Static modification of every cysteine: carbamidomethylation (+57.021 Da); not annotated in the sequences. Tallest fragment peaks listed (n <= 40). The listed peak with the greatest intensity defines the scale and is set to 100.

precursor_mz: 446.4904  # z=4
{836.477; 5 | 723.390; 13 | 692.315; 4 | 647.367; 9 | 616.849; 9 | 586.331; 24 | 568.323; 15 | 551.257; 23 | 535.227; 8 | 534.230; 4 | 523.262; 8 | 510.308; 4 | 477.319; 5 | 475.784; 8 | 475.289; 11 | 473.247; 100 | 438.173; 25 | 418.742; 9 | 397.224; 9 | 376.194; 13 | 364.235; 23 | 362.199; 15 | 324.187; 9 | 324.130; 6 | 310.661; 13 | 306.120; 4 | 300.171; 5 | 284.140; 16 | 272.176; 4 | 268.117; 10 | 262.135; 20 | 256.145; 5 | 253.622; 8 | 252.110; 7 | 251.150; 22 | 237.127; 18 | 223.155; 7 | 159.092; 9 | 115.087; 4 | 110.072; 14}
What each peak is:
110.072: imm(H)
159.092: imm(W)
223.155: internal LH-CO
237.127: y5^2+
251.150: internal LH
252.110: internal HN
256.145: internal PW-CO
272.176: internal WL-CO
284.140: internal PW
300.171: internal WL
306.120: b3-H2O
324.130: b3
362.199: y7^2+
364.235: internal LLH
376.194: y4
397.224: internal IPW
418.742: y8^2+
438.173: b4
473.247: y5
477.319: internal LLHL
510.308: internal IPWL
523.262: a5
534.230: b5-NH3
551.257: b5
568.323: y10^2+
586.331: y6
616.849: y11^2+
647.367: internal PWLLH
723.390: y7
836.477: y8
Candidates: {"GEHNIPWLLHLPGSGR": "99%"}
Formula: C81H123N25O21
Error: -0.0 ppm
Bonds covered: 9 of 15
Protein match: Gamma-glutamylaminecyclotransferase (GGACT, Q9BVM4)
Position in protein: 46-61
Neutral mass: 1781.932 Da

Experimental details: Sample organism: Homo sapiens. The fragments were produced by HCD.